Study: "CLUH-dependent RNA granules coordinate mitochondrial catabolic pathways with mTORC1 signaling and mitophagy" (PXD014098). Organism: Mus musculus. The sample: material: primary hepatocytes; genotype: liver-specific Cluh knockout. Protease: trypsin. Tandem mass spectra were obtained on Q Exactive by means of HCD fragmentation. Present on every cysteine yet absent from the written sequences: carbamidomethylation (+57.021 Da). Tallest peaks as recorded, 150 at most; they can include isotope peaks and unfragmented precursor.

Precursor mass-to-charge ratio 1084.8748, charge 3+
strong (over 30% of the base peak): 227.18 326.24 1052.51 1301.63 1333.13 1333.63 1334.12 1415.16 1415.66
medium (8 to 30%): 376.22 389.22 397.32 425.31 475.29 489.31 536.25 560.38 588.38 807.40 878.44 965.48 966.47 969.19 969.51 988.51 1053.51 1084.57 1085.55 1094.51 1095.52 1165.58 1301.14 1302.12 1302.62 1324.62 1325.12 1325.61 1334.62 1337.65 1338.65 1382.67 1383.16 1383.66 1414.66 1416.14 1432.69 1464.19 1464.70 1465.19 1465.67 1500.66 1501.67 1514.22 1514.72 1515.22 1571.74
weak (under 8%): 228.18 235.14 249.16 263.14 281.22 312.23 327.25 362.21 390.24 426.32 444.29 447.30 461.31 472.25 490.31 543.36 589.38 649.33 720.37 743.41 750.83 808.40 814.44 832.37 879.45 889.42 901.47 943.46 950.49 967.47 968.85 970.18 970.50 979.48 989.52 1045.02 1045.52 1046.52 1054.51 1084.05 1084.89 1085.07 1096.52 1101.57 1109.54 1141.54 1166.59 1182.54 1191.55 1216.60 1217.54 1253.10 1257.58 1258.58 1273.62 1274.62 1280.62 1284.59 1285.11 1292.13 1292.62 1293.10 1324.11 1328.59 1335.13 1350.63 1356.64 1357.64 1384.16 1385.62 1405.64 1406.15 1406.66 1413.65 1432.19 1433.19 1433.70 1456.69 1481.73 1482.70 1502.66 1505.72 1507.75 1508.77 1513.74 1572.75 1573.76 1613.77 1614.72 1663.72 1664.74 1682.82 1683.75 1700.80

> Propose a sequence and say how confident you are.
LLVVYPWTQRYFDSFGDLSSASAIM[Oxidation]GNAK, confident, 99%

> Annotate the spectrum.
ion	m/z
b(2)	227.18
b(2) isotope	228.18
internal VY-CO	235.14
internal VY	263.14
internal LVV	312.23
b(3)	326.24
b(3) isotope	327.25
internal VVY	362.21
y(4)	389.22
a(4)	397.32
b(4)	425.31
b(4) isotope	426.32
y(5)-CH4SO	472.25
internal LVVY	475.29
y(5)	536.25
a(5)	560.38
b(5)	588.38
b(5) isotope	589.38
y(6)	649.33
y(7)	720.37
y(8)-CH4SO	743.41
y(8)	807.40
y(9)-CH4SO	814.44
y(9)	878.44
y(9) isotope	879.45
y(10)-CH4SO	901.47
y(10)	965.48
y(10) isotope	966.47
y(10) 2nd isotope	967.47
y(11)-CH4SO	988.51
y(11)-CH4SO isotope	989.52
y(11)	1052.51
y(11) isotope	1053.51
y(11) 2nd isotope	1054.51
y(12)	1165.58
y(12) isotope	1166.59
y(22)^2	1191.55
y(13)	1280.62
y(23)^2	1284.59
y(24)-H2O^2	1324.11
y(24)-NH3^2	1324.62
y(24)-NH3^2 isotope	1325.12
y(24)^2	1333.13
y(24)^2 isotope	1333.63
y(24)^2 2nd isotope	1334.12
y(24)^2 3rd isotope	1334.62
y(14)	1337.65
y(14) isotope	1338.65
y(25)-H2O^2	1405.64
y(25)-NH3^2	1406.15
y(25)-NH3^2 isotope	1406.66
y(25)^2	1414.66
y(25)^2 isotope	1415.16
y(25)^2 2nd isotope	1415.66
y(26)-CH4SO^2	1432.19
y(26)-CH4SO^2 isotope	1432.69
y(26)-CH4SO^2 2nd isotope	1433.19
y(26)-CH4SO^2 3rd isotope	1433.70
y(26)^2	1464.19
y(26)^2 isotope	1464.70
y(26)^2 2nd isotope	1465.19
y(27)-CH4SO^2	1481.73
y(16)-CH4SO	1507.75
y(27)^2	1513.74
y(16)	1571.74
y(16) isotope	1572.75
y(16) 2nd isotope	1573.76